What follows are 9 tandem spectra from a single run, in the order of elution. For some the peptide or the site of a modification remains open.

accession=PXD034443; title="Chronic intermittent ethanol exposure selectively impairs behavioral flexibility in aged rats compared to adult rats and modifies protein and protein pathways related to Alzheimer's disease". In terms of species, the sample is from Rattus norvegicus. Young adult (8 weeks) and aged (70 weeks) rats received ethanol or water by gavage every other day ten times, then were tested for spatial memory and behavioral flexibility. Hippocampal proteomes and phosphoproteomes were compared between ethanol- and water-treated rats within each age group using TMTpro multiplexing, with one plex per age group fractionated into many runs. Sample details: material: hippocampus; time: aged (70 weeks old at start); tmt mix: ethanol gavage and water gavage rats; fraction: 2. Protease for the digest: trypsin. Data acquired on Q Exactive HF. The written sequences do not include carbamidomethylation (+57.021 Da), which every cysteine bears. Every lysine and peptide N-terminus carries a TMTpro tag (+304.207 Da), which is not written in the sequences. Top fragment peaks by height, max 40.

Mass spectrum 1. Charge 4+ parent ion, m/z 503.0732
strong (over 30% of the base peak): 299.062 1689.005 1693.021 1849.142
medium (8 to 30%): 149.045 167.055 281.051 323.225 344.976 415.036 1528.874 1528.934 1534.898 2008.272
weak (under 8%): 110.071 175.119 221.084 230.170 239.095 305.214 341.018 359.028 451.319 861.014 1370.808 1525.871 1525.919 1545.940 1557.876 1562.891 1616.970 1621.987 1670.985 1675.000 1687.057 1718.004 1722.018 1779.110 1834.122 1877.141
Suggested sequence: unknown
Observed mass: 2008.264 Da

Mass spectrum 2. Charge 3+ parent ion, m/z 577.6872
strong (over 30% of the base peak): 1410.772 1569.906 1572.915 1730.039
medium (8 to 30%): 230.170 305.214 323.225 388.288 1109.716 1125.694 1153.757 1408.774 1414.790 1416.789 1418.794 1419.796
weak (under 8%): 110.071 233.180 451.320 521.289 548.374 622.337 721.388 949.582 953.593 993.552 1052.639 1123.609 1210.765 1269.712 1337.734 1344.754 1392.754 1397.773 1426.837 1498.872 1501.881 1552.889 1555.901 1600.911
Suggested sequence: no peptide assigned
Observed mass: 1730.040 Da

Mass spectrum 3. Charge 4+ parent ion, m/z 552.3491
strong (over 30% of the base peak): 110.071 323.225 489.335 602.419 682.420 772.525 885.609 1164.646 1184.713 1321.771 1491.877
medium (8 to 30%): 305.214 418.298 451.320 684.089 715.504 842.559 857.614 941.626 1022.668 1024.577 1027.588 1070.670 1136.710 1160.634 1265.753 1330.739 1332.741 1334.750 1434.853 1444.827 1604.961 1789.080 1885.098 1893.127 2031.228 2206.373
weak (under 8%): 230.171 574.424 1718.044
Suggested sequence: IALLGDAAVGKTSLLR
Confidence: likely
Observed mass: 2205.367 Da
Fragment matches: cleaved tag at 305.21, b1 at 418.30, b2 at 489.34, a3 at 574.42, b3 at 602.42, b4 at 715.50, b5 at 772.53, y11 at 1434.85, y12 at 1491.88, y13 at 1604.96, y14 at 1718.04, y15 at 1789.08, parent at 2206.37

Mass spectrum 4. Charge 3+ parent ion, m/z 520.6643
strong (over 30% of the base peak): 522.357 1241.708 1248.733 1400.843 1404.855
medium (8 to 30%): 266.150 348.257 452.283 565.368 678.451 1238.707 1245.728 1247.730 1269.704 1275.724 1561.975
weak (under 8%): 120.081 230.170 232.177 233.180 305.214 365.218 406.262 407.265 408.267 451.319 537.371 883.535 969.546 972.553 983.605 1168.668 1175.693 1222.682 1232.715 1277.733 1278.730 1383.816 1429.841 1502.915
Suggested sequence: unknown
Observed mass: 1558.971 Da

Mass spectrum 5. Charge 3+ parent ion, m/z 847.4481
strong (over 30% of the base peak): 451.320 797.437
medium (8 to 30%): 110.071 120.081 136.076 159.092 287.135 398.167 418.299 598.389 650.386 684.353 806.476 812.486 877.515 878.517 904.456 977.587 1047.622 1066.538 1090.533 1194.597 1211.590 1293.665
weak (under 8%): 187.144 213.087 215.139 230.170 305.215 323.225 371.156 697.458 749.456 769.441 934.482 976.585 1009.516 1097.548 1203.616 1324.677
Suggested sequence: TFMGYWIIGQTGNGMQK
Confidence: probable
PTMs: only the fixed ones; Molecular formula: C103[13C]14H180N24[15N]4O30S2; Share of listed intensity explained: 18%; Observed mass: 2539.322 Da; Residues the ladder does not order: T1-Y5, I8-Q16
Fragment matches: immonium F at 120.08, immonium Y at 136.08, immonium W at 159.09, cleaved tag at 305.22, y1 at 451.32, b5 at 904.46, b6 at 1090.53, b7 at 1203.62

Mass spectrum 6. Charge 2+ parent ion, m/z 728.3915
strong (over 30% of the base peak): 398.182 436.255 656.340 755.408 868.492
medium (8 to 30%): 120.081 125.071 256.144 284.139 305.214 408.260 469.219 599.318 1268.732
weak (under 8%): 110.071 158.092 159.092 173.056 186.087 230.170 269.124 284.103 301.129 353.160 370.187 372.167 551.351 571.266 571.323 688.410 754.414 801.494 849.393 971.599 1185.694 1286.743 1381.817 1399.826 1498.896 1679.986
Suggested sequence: not identified
Observed mass: 1454.768 Da

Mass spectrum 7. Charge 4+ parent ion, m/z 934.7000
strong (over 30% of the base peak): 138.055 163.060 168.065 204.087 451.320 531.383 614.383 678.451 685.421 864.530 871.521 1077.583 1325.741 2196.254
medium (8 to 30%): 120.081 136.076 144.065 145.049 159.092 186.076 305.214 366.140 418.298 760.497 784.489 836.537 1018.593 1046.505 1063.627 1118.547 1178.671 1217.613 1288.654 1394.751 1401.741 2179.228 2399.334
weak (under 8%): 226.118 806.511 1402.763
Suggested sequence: none found
Observed mass: 3734.771 Da

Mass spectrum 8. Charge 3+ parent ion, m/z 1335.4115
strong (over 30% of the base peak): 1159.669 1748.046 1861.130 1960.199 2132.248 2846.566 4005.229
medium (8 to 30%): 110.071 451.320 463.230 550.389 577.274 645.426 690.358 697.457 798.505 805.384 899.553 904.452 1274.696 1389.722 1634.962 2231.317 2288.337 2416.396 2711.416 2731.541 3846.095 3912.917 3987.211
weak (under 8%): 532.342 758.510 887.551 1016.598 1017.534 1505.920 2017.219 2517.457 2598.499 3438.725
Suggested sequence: no confident match
Observed mass: 4003.213 Da

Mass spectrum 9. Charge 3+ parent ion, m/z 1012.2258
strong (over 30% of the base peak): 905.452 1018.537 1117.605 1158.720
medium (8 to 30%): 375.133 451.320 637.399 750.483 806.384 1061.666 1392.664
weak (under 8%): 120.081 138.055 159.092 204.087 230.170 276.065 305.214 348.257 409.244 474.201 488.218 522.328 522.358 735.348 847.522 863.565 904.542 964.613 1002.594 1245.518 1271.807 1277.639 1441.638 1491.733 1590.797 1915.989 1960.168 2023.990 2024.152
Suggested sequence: none found
Observed mass: 3033.656 Da